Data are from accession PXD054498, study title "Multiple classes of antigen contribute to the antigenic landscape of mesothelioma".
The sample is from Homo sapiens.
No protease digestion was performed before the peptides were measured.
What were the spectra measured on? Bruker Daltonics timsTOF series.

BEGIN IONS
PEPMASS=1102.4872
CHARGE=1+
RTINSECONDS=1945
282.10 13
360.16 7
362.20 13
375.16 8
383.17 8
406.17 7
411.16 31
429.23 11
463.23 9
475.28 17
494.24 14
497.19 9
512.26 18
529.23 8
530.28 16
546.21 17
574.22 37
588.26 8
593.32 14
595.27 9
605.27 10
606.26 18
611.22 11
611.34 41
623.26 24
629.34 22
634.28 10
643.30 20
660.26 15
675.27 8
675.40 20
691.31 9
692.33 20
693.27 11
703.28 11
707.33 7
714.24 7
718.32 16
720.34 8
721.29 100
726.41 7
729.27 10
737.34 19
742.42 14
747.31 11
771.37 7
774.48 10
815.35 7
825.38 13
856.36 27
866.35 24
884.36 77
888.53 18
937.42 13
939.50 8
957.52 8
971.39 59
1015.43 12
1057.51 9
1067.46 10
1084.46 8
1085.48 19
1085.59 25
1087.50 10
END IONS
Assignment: SHGEYFYSL
Confidence: very high
Modifications: none
Mass error: +2.9 ppm
Share of listed intensity explained: 38%
Bond coverage: 6 of 8
Source protein: DNA-dependent protein kinase catalytic subunit (PRKDC, P78527)
Position in protein: 1554-1562
Measured neutral mass: 1101.480 Da
Order not shown by the fragments: H2-E4
Fragment ions:
383.17: a4+
411.16: b4+
574.22: b5+
692.33: y5+
703.28: b6-H2O+
721.29: b6+
856.36: a7+
866.35: b7-H2O+
884.36: b7+
971.39: b8+
1015.43: y8+
1084.46: parent-H2O+